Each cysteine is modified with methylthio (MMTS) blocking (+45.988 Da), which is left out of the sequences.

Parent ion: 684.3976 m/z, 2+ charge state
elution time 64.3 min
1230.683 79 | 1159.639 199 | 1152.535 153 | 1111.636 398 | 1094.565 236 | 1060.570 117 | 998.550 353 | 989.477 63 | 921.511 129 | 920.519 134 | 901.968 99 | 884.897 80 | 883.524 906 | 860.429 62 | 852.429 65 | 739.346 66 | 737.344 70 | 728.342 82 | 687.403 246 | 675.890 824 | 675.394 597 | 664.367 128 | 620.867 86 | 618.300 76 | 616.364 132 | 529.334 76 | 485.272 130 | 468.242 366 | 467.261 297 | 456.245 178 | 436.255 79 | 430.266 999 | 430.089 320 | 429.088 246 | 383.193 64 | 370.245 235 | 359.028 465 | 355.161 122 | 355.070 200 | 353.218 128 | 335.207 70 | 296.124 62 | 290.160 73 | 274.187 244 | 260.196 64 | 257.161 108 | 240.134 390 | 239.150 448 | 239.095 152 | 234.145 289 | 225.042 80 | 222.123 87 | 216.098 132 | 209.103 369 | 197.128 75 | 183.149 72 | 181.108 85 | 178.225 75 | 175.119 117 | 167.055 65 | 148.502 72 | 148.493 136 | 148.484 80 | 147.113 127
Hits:
* QKIDPVASVPVSK | 0.99
Formula: C61H106N16O19
Calculated mass: 1366.7820 Da
Intensity explained: 59%
Bonds covered: 9 of 12
Organism: Mus musculus
Precursor neutral mass: 1366.781 Da
Order not shown by the fragments: Q1-K2, P5-V6, P10-V11
Fragment annotation:
1230.683 79 [?] | 1159.639 199 [?] | 1152.535 153 [?] | 1111.636 398 [y11+] | 1094.565 236 [?] | 1060.570 117 [?] | 998.550 353 [y10+] | 989.477 63 [?] | 921.511 129 [b9-NH3+] | 920.519 134 [b9-H2O+] | 901.968 99 [?] | 884.897 80 [?] | 883.524 906 [y9+] | 860.429 62 [?] | 852.429 65 [?] | 739.346 66 [?] | 737.344 70 [?] | 728.342 82 [?] | 687.403 246 [y7+] | 675.890 824 [parent-NH3++] | 675.394 597 [parent-H2O++] | 664.367 128 [b6-NH3+] | 620.867 86 [?] | 618.300 76 [?] | 616.364 132 [y6+] | 529.334 76 [y5+] | 485.272 130 [b4+] | 468.242 366 [b4-NH3+] | 467.261 297 [b4-H2O+] | 456.245 178 [?] | 436.255 79 [?] | 430.266 999 [y4+] | 430.089 320 [?] | 429.088 246 [?] | 383.193 64 [int(DPVA)] | 370.245 235 [b3+] | 359.028 465 [?] | 355.161 122 [?] | 355.070 200 [?] | 353.218 128 [b3-NH3+] | 335.207 70 [?] | 296.124 62 [?] | 290.160 73 [?] | 274.187 244 [?] | 260.196 64 [?] | 257.161 108 [b2+] | 240.134 390 [b2-NH3+] | 239.150 448 [b2-H2O+] | 239.095 152 [?] | 234.145 289 [y2+] | 225.042 80 [?] | 222.123 87 [?] | 216.098 132 [?] | 209.103 369 [?] | 197.128 75 [int(PV)] | 183.149 72 [?] | 181.108 85 [?] | 178.225 75 [?] | 175.119 117 [?] | 167.055 65 [?] | 148.502 72 [?] | 148.493 136 [?] | 148.484 80 [?] | 147.113 127 [y1+]

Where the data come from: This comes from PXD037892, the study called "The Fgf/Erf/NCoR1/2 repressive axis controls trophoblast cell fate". The sample analysed here came from Mus musculus. Recorded for this sample: strain: TSGFP trophoblast stem cell line; material: trophoblast stem cells; genotype: Tbl1x-3xFlag overexpression; treatment: PD0325901; dose: 3 µM; extract: anti-FLAG co-immunoprecipitation of nuclear extract, on-bead digest; method: Orbitrap Fusion Lumos. Cleaved with trypsin. Fragmentation was done with HCD.